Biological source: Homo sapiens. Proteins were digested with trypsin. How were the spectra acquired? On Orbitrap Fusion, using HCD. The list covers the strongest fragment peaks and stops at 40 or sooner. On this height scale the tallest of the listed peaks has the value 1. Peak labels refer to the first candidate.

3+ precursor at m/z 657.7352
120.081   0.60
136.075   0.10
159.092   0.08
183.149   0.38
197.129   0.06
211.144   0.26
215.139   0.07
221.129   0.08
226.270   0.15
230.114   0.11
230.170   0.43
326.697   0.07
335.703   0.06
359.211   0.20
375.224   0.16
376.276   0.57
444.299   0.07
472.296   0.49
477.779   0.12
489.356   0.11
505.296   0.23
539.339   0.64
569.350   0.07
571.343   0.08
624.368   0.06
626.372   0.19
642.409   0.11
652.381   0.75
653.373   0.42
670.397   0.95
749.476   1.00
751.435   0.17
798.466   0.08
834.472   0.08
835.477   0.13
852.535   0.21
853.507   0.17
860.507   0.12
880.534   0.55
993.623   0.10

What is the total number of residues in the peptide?
Number of residues: 13.

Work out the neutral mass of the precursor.
It is 1970.184 Da, since (m/z − 1.00728) × 3 gives that value.

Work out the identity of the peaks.
376.276 y1, 539.339 y2, 749.476 y4, 359.211 b1, 472.296 b2, 569.350 b3, 670.397 b4, 880.534 b6, 993.623 b7, 860.507 y5-NH3, 652.381 b4-H2O, 444.299 a2, 852.535 a6, 183.149 internal LP-CO, 197.129 internal IT-H2O, 211.144 internal LP, 215.139 internal IT, 230.114 internal TQ, 136.075 imm Y, 230.170 cleaved tag

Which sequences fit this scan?
  [TMT6plex]-ELPTPLITQPLYK[TMT6plex]: 0.99

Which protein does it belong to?
Rho GTPase-activating protein SYDE1 (SYDE1, Q6ZW31), residues 481 to 493.